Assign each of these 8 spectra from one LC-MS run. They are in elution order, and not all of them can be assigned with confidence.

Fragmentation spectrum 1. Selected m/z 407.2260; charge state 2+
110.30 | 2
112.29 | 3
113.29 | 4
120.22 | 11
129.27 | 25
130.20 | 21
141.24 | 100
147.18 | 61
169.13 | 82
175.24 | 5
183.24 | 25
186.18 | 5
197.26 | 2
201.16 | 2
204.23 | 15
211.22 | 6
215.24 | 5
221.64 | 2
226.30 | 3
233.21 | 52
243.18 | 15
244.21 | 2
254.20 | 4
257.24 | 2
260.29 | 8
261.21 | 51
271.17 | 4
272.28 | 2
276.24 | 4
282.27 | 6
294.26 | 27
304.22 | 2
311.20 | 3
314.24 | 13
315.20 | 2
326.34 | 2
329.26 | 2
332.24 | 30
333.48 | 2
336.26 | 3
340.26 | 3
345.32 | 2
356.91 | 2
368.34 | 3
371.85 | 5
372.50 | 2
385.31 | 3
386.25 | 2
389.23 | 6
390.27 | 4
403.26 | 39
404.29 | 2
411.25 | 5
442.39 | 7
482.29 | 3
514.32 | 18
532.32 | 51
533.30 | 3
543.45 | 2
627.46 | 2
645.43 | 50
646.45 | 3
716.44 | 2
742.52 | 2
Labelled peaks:
m/z 147.18: y1 +K
m/z 204.23: y2 +G
m/z 261.21: y3 +G
m/z 332.24: y4 +A
m/z 403.26: y5 +A
m/z 532.32: y6 +E
m/z 645.43: y7 +I
m/z 169.13: b2 +(+26)-AA
m/z 282.27: b3 +I
m/z 411.25: b4 +E
m/z 482.29: b5 +A
m/z 129.27: y1-H2O
m/z 186.18: y2-H2O
m/z 243.18: y3-H2O
m/z 385.31: y5-H2O
m/z 514.32: y6-H2O
m/z 627.46: y7-H2O
m/z 141.24: a2
m/z 254.20: a3
m/z 314.24: y4-H2O or y7-H2O++
m/z 404.29: y5 M+1
m/z 533.30: y6 M+1
m/z 646.45: y7 M+1
First choice: (+26)-AAIEAAGGK
Estimated probability: 80%
Alternatives: something unlisted [20%]

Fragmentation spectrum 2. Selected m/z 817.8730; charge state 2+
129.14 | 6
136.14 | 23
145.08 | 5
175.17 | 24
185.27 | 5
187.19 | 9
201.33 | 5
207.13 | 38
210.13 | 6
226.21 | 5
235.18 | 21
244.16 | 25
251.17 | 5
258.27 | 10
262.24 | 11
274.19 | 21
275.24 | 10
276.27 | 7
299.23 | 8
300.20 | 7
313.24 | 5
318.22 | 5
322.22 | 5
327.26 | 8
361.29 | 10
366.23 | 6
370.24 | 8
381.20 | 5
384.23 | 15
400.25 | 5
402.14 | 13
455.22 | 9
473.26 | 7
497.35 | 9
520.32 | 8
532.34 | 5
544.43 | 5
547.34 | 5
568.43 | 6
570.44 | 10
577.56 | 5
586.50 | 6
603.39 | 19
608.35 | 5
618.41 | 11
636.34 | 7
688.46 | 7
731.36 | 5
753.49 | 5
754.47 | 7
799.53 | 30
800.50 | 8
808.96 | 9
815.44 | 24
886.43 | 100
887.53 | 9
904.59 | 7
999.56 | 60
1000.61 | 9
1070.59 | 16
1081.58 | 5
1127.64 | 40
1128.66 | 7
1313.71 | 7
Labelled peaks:
m/z 175.17: y1 +R
m/z 262.24: y2 +S
m/z 361.29: y3 +V
m/z 532.34: y5 +GN
m/z 603.39: y6 +A
m/z 815.44: y8 +D(-h2o)D
m/z 886.43: y9 +A
m/z 999.56: y10 +I
m/z 1070.59: y11 +A
m/z 1127.64: y12 +G
m/z 1313.71: y14 +GE
m/z 235.18: b2 +AY
m/z 322.22: b3 +S
m/z 636.34: b7
m/z 244.16: y2-H2O
m/z 547.34: b6-H2O
m/z 618.41: b7-H2O
m/z 731.36: b8-H2O
m/z 207.13: a2
m/z 608.35: a7
m/z 808.96: parent-H2O++
m/z 136.14: immonium Y
m/z 887.53: y9 M+1
m/z 1000.61: y10 M+1
m/z 1128.66: y12 M+1
First choice: AYSGEGAIAD(-h2o)DAGNVSR
Estimated probability: 45%
Alternatives: AYSGEGAIADD(-h2o)AGNVSR [45%]

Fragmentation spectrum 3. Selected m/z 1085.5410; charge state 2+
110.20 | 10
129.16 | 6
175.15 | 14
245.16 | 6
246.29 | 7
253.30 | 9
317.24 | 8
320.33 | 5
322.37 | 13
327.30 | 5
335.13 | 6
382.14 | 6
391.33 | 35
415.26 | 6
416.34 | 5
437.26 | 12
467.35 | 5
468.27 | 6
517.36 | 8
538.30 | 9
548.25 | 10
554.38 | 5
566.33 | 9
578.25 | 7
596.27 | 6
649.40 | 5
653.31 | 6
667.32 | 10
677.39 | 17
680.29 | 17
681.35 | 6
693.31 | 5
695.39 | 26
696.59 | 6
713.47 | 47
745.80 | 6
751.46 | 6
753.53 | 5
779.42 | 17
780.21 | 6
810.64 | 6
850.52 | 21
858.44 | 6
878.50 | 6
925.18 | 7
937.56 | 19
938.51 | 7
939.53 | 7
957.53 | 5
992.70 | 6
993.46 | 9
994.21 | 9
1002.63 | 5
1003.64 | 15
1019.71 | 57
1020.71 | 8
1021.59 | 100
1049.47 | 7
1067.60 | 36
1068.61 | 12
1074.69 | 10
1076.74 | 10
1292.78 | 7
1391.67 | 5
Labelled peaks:
m/z 175.15: y1 +R
m/z 246.29: y2 +A
m/z 317.24: y3 +A
m/z 416.34: y4 +V
m/z 517.36: y5 +T
m/z 713.47: y7 +PV
m/z 850.52: y8 +H
m/z 937.56: y9 +S
m/z 1074.69: y10 +H
m/z 1292.78: y11 +W(diox)
m/z 1391.67: y12 +V
m/z 925.18: y16++
m/z 993.46: y17++ +H
m/z 322.37: b3 +ALH
m/z 437.26: b4 +D
m/z 566.33: b5 +E
m/z 680.29: b6 +N
m/z 779.42: b7 +V
m/z 878.50: b8 +V
m/z 695.39: y7-H2O
m/z 858.44: y15-H2O++
m/z 548.25: b5-H2O
m/z 538.30: a5
m/z 751.46: a7
m/z 1076.74: parent-H2O++
m/z 110.20: immonium H
m/z 681.35: b6 M+1
m/z 696.59: y7-H2O M+1
m/z 938.51: y9 M+1
First choice: ALHDENVVW(diox)HSHPVTVAAR
Estimated probability: 90%
Mods: dioxidation on W9 | Precursor error: -1.9 ppm | Residues whose order the peaks leave open: A1-L2, P13-V14

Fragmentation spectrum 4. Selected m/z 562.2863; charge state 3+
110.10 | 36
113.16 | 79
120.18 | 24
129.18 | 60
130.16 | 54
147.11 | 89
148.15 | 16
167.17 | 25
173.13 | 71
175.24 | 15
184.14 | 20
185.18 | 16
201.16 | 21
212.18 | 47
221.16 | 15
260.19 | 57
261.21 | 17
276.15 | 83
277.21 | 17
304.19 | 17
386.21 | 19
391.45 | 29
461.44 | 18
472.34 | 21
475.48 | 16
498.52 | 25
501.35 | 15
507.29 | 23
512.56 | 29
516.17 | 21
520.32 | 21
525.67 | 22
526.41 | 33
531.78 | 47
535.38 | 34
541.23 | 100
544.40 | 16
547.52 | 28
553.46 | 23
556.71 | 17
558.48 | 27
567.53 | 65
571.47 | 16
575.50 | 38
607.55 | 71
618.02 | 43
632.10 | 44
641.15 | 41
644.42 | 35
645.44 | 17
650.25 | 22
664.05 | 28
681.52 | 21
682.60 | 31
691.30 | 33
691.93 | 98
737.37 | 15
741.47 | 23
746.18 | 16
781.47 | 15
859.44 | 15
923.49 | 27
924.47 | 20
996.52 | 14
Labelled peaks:
m/z 147.11: y1 +K
m/z 260.19: y2 +I
m/z 472.34: y4 +IV
m/z 644.42: y6 +GD
m/z 781.47: y7 +H
m/z 391.45: y7++
m/z 996.52: y9 +TN
m/z 567.53: y10++ +H
m/z 641.15: y11++ +F
m/z 691.30: y12++ +T
m/z 461.44: y12+++
m/z 304.19: b2 +(cam)-M(ox)V
m/z 607.55: b10++
m/z 664.05: b11++ +I
m/z 129.18: y1-H2O
m/z 558.48: y10-H2O++
m/z 276.15: a2
m/z 110.10: immonium H
m/z 120.18: immonium F
m/z 645.44: y6 M+1
First choice: (cam)-M(ox)VTFHTNHGDIVIK
Estimated probability: 65%
Alternatives: something unlisted [35%]

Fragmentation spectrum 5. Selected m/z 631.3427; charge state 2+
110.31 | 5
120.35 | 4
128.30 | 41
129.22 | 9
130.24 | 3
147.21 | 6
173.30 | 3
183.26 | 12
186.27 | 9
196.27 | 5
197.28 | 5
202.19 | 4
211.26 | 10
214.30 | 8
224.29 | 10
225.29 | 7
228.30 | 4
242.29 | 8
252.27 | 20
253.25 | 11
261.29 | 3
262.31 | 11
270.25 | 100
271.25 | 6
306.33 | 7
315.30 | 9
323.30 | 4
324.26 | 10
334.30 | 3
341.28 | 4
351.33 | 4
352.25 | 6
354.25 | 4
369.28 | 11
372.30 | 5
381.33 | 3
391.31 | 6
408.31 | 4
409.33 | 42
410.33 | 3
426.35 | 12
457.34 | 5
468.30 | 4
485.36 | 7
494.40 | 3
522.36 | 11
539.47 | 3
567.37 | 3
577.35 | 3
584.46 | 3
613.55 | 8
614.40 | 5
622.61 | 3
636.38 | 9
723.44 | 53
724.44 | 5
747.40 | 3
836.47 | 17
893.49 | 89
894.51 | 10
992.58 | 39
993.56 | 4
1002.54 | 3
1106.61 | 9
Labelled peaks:
m/z 147.21: y1 +K
m/z 262.31: y2 +D
m/z 409.33: y3 +F
m/z 522.36: y4 +I
m/z 636.38: y5 +N
m/z 723.44: y6 +S
m/z 836.47: y7 +I
m/z 893.49: y8 +G
m/z 992.58: y9 +V
m/z 1106.61: y10 +N
m/z 270.25: b2 +(ac)-LN
m/z 369.28: b3 +V
m/z 426.35: b4 +G
m/z 539.47: b5 +I
m/z 391.31: y3-H2O
m/z 252.27: b2-H2O
m/z 351.33: b3-H2O
m/z 352.25: b3-NH3
m/z 408.31: b4-H2O
m/z 128.30: a1
m/z 242.29: a2
m/z 341.28: a3
m/z 410.33: y3 M+1
m/z 724.44: y6 M+1
m/z 894.51: y8 M+1
m/z 993.56: y9 M+1
First choice: (ac)-LNVGISNIFDK
Estimated probability: 55%
Alternatives: something unlisted [45%]

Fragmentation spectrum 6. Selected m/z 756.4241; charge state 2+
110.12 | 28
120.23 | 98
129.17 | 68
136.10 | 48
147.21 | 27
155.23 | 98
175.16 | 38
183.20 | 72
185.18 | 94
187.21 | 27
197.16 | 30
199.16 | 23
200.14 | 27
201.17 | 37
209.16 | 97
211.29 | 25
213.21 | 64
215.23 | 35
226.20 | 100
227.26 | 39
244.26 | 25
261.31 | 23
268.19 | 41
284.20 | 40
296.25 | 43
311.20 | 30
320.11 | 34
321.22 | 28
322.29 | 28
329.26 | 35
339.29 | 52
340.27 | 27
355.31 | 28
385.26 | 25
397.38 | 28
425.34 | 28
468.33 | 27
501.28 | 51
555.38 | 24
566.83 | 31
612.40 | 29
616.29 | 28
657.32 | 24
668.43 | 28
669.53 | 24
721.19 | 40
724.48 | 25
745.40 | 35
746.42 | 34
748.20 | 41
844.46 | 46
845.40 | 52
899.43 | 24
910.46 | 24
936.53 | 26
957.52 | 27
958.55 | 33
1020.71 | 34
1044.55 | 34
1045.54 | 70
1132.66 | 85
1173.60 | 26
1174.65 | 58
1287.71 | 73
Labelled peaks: -
First choice: not identified

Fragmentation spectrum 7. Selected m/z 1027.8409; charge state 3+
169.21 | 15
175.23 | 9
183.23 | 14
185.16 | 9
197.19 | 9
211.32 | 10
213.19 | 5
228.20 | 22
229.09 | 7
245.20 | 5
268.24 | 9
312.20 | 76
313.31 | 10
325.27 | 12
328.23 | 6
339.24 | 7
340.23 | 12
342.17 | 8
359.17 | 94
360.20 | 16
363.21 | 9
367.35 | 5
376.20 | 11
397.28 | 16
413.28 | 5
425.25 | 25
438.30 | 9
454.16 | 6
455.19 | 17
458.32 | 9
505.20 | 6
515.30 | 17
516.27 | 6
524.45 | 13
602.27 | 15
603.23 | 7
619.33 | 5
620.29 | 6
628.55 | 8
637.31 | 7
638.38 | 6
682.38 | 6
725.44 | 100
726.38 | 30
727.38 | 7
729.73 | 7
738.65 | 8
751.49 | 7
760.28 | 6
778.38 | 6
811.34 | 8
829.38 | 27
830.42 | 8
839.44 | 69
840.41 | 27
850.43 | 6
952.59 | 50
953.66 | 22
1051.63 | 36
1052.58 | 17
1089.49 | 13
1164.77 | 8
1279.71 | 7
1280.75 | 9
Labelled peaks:
m/z 175.23: y1 +R
m/z 359.17: y3 +PS
m/z 458.32: y4 +V
m/z 515.30: y5 +G
m/z 725.44: y7 +PL
m/z 363.21: y7++
m/z 839.44: y8 +N
m/z 952.59: y9 +L
m/z 1051.63: y10 +V
m/z 1164.77: y11 +I
m/z 1279.71: y12 +D
m/z 738.65: y14++ +PV
m/z 228.20: b2 +IN
m/z 325.27: b3 +P
m/z 438.30: b4 +I
m/z 682.38: b6 +ED
m/z 829.38: b7 +M(ox)
m/z 1089.49: b9 +PY
m/z 245.20: y2-NH3
m/z 342.17: y3-NH3
m/z 811.34: b7-H2O
m/z 360.20: y3 M+1
m/z 516.27: y5 M+1
m/z 726.38: y7 M+1
m/z 830.42: b7 M+1
m/z 840.41: y8 M+1
m/z 953.66: y9 M+1
m/z 1052.58: y10 M+1
First choice: INPIEDM(ox)PYDEN(deam)GTPVDIVLNPLGVPSR
Estimated probability: 95%
Mods: oxidation on M7 and deamidation on N12 | Precursor error: -0.1 ppm | Residues whose order the peaks leave open: I1-N2, E5-D6, P8-Y9, D10-T14, P15-V16, P22-L23, P26-S27

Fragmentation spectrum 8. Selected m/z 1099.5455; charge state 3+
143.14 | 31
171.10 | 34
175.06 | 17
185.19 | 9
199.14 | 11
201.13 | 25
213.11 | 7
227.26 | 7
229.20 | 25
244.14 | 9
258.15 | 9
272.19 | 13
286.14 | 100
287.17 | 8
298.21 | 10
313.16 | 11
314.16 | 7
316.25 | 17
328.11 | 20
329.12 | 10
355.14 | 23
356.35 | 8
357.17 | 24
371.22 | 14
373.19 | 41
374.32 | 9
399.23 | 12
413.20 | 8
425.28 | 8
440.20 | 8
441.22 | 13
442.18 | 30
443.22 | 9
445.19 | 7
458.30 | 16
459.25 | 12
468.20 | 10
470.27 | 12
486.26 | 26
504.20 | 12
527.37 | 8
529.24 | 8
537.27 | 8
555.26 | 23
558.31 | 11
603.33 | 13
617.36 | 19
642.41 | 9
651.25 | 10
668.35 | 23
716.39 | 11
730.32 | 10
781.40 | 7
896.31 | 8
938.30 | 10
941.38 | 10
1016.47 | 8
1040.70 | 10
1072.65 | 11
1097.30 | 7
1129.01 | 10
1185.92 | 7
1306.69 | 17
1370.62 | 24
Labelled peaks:
m/z 175.06: y1 +R
m/z 373.19: y3 +VV
m/z 941.38: y7
m/z 1016.47: y16++
m/z 1072.65: y17++ +I
m/z 1129.01: y18++ +L
m/z 1185.92: y19++ +L
m/z 171.10: b2 +GL
m/z 286.14: b3 +D
m/z 399.23: b4 +L
m/z 486.26: b5 +S
m/z 355.14: y3-H2O
m/z 468.20: b5-H2O
m/z 781.40: b8-NH3
m/z 143.14: a2
m/z 258.15: a3
m/z 371.22: a4
m/z 458.30: a5
m/z 555.26: a6
m/z 374.32: y3 M+1
First choice: GLDLSPTNELLIDESLIGW(diox)KEYEM(ox)EVVR
Estimated probability: 35%
Alternatives: something unlisted [65%]

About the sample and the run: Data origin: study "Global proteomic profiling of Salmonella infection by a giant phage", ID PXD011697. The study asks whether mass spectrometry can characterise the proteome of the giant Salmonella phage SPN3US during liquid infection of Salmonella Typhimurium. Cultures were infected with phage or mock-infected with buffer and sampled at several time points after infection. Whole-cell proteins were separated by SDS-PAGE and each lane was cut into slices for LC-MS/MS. Sample conditions: organism: Salmonella enterica serovar Typhimurium; material: cells; medium: M9CA medium with glucose. Proteins were digested with trypsin. Run on Orbitrap Fusion Lumos. Fragment tolerance: 0.5 m/z.